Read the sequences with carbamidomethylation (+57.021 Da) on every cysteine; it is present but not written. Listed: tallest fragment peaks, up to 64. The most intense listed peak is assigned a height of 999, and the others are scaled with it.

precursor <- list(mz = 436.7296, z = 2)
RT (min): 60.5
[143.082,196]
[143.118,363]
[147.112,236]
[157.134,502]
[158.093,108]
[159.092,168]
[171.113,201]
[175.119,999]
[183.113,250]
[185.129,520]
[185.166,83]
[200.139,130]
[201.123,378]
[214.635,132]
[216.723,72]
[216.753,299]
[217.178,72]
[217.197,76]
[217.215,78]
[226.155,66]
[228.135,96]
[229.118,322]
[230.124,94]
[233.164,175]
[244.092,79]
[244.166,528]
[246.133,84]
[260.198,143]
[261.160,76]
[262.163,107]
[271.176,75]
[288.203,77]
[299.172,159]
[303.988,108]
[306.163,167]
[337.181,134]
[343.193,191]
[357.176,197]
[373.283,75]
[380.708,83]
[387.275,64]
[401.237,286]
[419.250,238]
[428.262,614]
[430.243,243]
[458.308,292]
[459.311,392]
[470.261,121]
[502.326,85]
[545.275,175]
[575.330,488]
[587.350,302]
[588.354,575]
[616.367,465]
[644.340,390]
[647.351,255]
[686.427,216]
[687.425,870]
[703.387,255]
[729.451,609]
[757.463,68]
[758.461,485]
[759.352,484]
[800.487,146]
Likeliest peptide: LDVDWPK
Conf.: 0.99
Other contenders: none found
Modifications: none; Formula: C41H61N9O12; Monoisotopic mass: 871.4440 Da; Error: +0.8 ppm; Protein match: NHL repeat-containing protein 3 (NHLRC3, A0A3Q1LRT0); Organism: Bos taurus; Neutral mass: 871.445 Da
What each peak is:
147.11  y1
159.09  imm. W
201.12  a2
226.16  y2-H2O
229.12  b2
230.12  b2 isotope
244.17  y2
430.24  y3
545.28  y4
644.34  y5
Likely also present: AALNELLK, 2+, precursor 436.27. Ions: b2 143.08, y2 260.20, y4 502.33, y5 616.37, y6 729.45, y7 800.49

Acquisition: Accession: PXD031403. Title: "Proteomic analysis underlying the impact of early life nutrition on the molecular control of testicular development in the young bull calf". The analysed material came from Bos taurus. Experimental condition: material: testes parenchyma. Enzyme used for proteolysis: trypsin. Setup: Q Exactive, HCD.